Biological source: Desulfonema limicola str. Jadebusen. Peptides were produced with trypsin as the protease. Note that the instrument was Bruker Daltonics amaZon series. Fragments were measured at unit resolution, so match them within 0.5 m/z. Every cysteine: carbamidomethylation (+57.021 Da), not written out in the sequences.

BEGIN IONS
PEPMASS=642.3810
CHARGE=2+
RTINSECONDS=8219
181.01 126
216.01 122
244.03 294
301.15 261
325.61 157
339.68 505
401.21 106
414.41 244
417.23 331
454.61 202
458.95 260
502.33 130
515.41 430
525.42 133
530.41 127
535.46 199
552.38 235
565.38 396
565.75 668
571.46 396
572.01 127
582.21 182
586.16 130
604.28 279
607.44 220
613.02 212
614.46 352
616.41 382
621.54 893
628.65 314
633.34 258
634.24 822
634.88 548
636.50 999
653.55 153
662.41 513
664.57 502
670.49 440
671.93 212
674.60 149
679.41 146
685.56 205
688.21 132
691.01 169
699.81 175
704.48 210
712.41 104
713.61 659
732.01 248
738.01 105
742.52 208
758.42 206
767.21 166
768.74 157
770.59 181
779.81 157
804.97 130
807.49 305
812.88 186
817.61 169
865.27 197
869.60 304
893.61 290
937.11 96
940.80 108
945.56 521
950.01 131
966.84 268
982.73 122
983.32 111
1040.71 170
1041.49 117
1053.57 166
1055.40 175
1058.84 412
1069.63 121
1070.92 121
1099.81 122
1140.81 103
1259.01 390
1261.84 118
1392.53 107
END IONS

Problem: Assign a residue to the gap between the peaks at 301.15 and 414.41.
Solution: The spacing of 113.26 matches leucine or isoleucine (L/I), whose residue mass is 113.08.

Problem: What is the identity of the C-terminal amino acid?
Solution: Lysine (K).

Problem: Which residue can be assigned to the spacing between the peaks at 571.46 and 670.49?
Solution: The spacing of 99.03 matches valine (V), whose residue mass is 99.07.

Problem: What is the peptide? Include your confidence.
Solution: TLADAVVVTLGPK [0.99]

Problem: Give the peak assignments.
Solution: y7 at 713.61, b7 at 670.49, y5 at 515.41, b6 at 571.46, y6 at 614.46, y3 at 301.15, prec-H2O++ at 633.34, y4 at 414.41, y11++ at 535.46, b11 at 1040.71, y11 at 1069.63, b4 at 401.21

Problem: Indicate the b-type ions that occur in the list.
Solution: b4, b6, b7 and b11.

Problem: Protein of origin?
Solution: Chaperonin GroEL (groL, A0A975BD65), residues 21 to 33.

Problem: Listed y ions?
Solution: y3, y4, y5, y6, y7 and y11.

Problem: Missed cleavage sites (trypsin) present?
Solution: No missed sites.